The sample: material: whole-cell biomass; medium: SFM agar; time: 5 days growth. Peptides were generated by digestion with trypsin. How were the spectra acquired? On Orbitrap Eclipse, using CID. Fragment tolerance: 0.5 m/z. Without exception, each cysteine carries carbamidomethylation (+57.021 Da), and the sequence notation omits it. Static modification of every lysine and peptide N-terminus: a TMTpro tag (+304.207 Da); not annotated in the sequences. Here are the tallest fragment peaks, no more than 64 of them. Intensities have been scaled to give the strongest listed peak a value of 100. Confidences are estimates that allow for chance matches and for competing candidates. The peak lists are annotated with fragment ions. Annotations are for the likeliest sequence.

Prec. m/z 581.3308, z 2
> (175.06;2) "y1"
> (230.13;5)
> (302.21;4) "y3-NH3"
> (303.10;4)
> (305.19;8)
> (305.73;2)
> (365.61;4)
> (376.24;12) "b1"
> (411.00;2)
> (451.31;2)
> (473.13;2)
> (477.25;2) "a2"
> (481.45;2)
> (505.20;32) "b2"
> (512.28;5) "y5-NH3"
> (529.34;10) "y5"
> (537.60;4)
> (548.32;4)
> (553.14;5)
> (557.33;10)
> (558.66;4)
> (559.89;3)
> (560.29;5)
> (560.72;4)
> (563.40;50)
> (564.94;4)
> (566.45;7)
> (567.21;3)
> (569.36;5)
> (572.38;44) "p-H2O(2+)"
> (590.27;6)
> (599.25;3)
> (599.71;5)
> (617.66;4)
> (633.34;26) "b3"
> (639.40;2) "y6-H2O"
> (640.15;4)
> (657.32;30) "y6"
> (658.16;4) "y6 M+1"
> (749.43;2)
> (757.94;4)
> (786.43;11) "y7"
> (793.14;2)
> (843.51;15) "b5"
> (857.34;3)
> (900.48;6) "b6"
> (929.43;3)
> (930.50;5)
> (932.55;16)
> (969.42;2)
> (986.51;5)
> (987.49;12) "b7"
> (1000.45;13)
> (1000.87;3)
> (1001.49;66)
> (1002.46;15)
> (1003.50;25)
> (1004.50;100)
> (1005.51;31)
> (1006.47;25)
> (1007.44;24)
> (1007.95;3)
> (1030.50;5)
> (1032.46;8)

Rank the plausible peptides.
#1 AEQPLGSR (confident)